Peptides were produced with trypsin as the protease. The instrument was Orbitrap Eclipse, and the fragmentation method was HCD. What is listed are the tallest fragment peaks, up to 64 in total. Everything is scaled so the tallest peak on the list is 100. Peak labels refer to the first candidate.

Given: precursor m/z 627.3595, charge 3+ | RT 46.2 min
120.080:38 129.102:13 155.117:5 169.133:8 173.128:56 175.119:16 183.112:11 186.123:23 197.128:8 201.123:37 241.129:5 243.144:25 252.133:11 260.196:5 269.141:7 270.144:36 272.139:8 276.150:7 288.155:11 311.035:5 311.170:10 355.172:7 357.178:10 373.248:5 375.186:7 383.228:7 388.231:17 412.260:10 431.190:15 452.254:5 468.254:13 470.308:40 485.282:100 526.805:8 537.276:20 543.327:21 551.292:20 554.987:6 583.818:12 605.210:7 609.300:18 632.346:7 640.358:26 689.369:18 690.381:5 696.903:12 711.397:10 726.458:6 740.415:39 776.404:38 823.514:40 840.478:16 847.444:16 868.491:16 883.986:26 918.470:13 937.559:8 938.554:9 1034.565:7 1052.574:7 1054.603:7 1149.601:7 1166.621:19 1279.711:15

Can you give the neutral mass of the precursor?
Neutral mass: 1879.057 Da; formula: (m/z − 1.00728) × 3.

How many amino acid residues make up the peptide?
Length: 17 residues.

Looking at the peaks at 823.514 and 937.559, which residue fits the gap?
The two peaks differ by 114.045; this matches asparagine (N), residue mass 114.043.

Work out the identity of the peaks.
y1 +R (175.12); y4 +PVV (470.31); y6 +QK (726.46); y7 +P (823.51); y7^2+ (412.26); y8 +N (937.56); y10 +DN (1166.62); y10^2+ (583.82); y11 +L (1279.71); y11^2+ (640.36); y12^2+ +I (696.90); y13^2+ +S (740.42); y15^2+ +SL (840.48); y16^2+ +S (883.99); b2 +IS (201.12); b3 +S (288.16); y9-NH3 (1034.57); y10-NH3 (1149.60); b2-H2O (183.11); b3-H2O (270.14); b4-H2O (383.23); a2 (173.13); int PV-CO (169.13); int PV (197.13); int SSLS (375.19); int NPQK (468.25)

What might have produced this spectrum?
ISSLSILDNNPQKPVVR, probability 0.99

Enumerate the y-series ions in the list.
y1, y4, y6, y7, y8, y10, y11, y12, y13, y15 and y16.